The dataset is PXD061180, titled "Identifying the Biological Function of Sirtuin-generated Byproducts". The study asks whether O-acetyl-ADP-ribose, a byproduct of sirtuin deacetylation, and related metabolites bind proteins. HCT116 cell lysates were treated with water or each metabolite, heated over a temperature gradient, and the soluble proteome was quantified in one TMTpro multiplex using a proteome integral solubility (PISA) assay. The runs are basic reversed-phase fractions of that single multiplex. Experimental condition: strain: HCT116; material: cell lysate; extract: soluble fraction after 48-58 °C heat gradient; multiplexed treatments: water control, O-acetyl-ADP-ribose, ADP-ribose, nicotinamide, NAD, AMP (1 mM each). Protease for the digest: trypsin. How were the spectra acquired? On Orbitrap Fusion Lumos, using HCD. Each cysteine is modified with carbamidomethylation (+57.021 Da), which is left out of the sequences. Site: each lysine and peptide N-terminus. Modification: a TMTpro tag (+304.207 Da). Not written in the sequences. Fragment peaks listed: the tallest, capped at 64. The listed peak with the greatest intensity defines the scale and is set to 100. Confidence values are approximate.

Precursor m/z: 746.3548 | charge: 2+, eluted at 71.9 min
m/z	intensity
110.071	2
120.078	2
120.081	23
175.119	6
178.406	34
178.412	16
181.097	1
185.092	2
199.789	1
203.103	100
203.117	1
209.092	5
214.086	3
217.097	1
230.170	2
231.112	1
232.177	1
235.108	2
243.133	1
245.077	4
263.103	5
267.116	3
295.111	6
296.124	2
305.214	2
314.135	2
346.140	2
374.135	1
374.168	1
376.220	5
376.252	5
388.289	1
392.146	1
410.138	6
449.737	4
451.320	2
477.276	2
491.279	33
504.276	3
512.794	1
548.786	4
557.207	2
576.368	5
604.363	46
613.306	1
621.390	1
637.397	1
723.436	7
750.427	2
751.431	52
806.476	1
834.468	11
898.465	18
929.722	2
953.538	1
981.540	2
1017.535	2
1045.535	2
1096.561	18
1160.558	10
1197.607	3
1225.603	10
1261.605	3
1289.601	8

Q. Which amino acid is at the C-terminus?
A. Serine (S).

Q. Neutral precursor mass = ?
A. 1490.695 Da, the result of (m/z minus 1.00728) times 2.

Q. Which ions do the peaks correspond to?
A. 203.103 y2 +PS, 376.252 b1 +A, 491.279 b2 +D, 604.363 b3 +I, 751.431 b4 +F, 898.465 b5 +M[+15.9949], 1045.535 b6 +F, 1160.558 b7 +D, 1289.601 b8 +E, 185.092 y2-H2O, 314.135 y3-H2O, 834.468 b5-CH4SO, 981.540 b6-CH4SO, 1096.561 b7-CH4SO, 1225.603 b8-CH4SO, 576.368 a3, 723.436 a4, 1017.535 a6, 1261.605 a8, 235.108 int(FD-CO), 245.077 int(DE), 263.103 int(FD), 267.116 int(FM[+15.9949]-CO), 295.111 int(FM[+15.9949]), 374.135 int(FDE-H2O), 392.146 int(FDE), 410.138 int(M[+15.9949]FD), 557.207 int(FM[+15.9949]FD), 120.081 F immonium, 305.214 whole tag

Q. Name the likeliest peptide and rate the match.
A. ADIFM[+15.9949]FDEPS, secure, 99%

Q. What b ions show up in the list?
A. b1, b2, b3, b4, b5, b6, b7 and b8.

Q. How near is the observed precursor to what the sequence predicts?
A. The expected m/z is 746.3535, making the error +1.8 ppm.

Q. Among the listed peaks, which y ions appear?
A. y2.